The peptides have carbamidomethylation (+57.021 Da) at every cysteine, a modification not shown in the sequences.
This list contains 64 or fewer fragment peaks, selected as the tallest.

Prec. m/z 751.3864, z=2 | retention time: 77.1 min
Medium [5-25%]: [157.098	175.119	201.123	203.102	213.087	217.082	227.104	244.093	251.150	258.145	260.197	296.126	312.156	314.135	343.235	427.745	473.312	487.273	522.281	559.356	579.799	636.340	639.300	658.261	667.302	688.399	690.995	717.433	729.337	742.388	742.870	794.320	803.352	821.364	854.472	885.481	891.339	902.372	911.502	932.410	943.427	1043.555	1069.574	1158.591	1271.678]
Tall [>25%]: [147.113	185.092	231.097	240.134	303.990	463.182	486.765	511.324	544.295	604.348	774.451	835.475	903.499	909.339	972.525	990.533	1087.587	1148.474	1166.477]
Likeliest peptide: TELDAHFESLLAR, probability 0.99
Molecular formula: C66H104N18O22
Calculated mass: 1500.7573 Da
Mass error: +0.7 ppm
Intensity explained: 23%
Cleavages seen: 8 of 12
Species: Bos taurus
Precursor neutral mass: 1500.758 Da
Residues the ladder does not order: T1-E2, S9-A12
Peak identities: 175.119: y1+ | 203.102: a2+ | 213.087: b2-H2O+ | 231.097: b2+ | 486.765: y8++ | 522.281: y9++ | 559.356: y5+ | 579.799: y10++ | 636.340: y11++ | 667.302: b6+ | 688.399: y6+ | 742.388: p-H2O++ | 742.870: p-NH3++ | 835.475: y7+ | 972.525: y8+ | 1043.555: y9+ | 1158.591: y10+ | 1271.678: y11+
Likely co-fragmented peptide: EKPSYDTETDPSEGLMNVLK [z=3] - 147.113: y1+ | 258.145: b2+ | 260.197: y2+ | 473.312: y4+ | 604.348: y5+ | 717.433: y6+ | 774.451: y7+ | 821.364: b7+ | 903.499: y8+ | 990.533: y9+ | 1087.587: y10+ | 1166.477: b10+

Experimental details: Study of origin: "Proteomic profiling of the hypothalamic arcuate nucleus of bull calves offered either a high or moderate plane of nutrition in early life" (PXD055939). The sample originates from Bos taurus. The sample: material: hypothalamic arcuate nucleus. Peptides were produced with trypsin as the protease. Fragmentation was carried out by HCD, with Q Exactive HF as the instrument.